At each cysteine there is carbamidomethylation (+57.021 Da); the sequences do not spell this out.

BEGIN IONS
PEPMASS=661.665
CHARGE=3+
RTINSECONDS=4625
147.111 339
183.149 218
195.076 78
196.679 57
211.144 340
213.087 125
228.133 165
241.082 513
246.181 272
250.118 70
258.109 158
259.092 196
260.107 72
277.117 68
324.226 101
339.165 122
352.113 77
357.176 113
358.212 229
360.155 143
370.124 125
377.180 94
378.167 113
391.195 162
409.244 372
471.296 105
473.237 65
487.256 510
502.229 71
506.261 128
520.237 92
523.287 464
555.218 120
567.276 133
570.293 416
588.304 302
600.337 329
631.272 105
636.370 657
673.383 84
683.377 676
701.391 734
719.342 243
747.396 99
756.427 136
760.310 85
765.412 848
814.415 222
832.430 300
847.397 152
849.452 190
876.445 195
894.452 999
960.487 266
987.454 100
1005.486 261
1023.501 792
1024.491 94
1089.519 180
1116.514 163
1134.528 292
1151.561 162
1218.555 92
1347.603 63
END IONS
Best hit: IPIFETMQEEELNYVK - 98%
Modifications: none | Formula: C90H139N19O29S | Explained intensity: 85% | Backbone bonds with an ion: 14 of 15 | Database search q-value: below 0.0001 | Taxon: Sordaria macrospora | Measured neutral mass: 1981.973 Da
Ion assignments: y1 = 147.111, a2 = 183.149, b2 = 211.144, int(LN) = 228.133, int(EE-H2O) = 241.082, y2 = 246.181, int(QE) = 258.109, int(EE) = 259.092, int(MQ) = 260.107, int(FE) = 277.117, b3 = 324.226, int(ELN-H2O) = 339.165, int(ELN) = 357.176, int(PIF) = 358.212, int(FET-H2O) = 360.155, int(NYV) = 377.180, int(FET) = 378.167, int(LNY) = 391.195, y3 = 409.244, b4 = 471.296, int(PIFE) = 487.256, y4-NH3 = 506.261, int(ELNY) = 520.237, y4 = 523.287, y9-H2O++ = 567.276, int(PIFET) = 588.304, b5 = 600.337, y5 = 636.370, b6-H2O = 683.377, b6 = 701.391, int(PIFETM) = 719.342, y6-H2O = 747.396, y6 = 765.412, b7-H2O = 814.415, b7 = 832.430, y7-H2O = 876.445, y7 = 894.452, b8 = 960.487, y8-H2O = 1005.486, y8 = 1023.501, b9 = 1089.519, y9-NH3 = 1134.528, y9 = 1151.561, b10 = 1218.555, b11 = 1347.603

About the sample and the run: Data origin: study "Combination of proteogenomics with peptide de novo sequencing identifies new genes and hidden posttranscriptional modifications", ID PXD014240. Species sampled: Sordaria macrospora. The sample: strain: R19027 (wild type); genotype: wild type; genome: PRJNA391581; material: mycelium; time: 7 days; medium: BMM liquid medium; method: trypsin digestion, pH 8. Cleavage enzyme: trypsin.